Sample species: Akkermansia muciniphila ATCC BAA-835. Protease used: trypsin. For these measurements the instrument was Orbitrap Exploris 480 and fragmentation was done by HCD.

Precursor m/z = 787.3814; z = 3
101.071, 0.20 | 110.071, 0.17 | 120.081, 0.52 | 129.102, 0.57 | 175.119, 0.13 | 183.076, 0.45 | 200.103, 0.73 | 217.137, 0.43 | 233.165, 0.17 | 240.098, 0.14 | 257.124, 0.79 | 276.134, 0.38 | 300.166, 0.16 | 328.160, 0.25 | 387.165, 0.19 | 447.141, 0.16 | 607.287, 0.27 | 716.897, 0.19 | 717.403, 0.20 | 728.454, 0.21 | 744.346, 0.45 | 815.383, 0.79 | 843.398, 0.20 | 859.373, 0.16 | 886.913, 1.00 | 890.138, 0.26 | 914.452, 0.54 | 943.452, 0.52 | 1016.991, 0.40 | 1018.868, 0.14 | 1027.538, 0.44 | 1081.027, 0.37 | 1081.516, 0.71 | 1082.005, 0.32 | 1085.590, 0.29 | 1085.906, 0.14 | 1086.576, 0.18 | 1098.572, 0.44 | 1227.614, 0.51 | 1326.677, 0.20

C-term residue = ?
It is lysine (K).

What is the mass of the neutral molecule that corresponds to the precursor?
Neutral mass = 3 × (m/z − 1.00728) = 2359.122 Da.

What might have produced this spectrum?
AQGAFISDDEVEALVAHCASQAK
ID confidence: near certain, 99%

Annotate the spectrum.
{"y6": 607.287, "y7": 744.346, "y8": 815.383, "y9": 914.452, "y10": 1027.538, "y11": 1098.572, "y12": 1227.614, "y13": 1326.677, "y16++": 843.398, "y17++": 886.913, "y18++": 943.452, "y19++": 1016.991, "b2": 200.103, "b3": 257.124, "b4": 328.160, "y1-H2O": 129.102, "b2-NH3": 183.076, "b3-NH3": 240.098, "a4": 300.166, "int. GAF": 276.134, "imm. Q": 101.071, "imm. H": 110.071, "imm. F": 120.081}